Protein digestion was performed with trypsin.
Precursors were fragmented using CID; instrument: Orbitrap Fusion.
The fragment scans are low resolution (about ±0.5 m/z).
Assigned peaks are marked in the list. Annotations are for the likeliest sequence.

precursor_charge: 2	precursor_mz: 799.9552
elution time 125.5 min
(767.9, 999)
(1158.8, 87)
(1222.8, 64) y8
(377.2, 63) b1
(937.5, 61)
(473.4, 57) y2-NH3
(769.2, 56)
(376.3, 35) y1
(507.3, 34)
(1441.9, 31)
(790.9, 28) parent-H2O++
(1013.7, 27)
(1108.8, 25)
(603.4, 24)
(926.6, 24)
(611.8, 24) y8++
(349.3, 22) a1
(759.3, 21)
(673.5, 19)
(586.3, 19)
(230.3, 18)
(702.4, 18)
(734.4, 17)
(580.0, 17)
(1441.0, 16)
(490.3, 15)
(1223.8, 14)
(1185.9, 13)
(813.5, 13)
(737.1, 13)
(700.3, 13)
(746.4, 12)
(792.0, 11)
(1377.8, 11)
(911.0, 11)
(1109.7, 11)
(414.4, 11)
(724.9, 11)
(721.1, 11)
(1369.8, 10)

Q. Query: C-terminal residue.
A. Residue: lysine (K).

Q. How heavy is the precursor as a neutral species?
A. 1597.896 Da. Working: subtract the proton mass 1.00728 from the m/z, then multiply by 2.

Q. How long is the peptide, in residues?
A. 9 amino acid residues.

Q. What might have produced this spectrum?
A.
- [TMT6plex]-FPM[Oxidation]FEVLNK[TMT6plex] (99%)

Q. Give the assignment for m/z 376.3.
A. That's y1 at m/z 376.3, in other words the last residue (K), charge 1+.

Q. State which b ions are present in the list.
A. b1.

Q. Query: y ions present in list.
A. y1 and y8.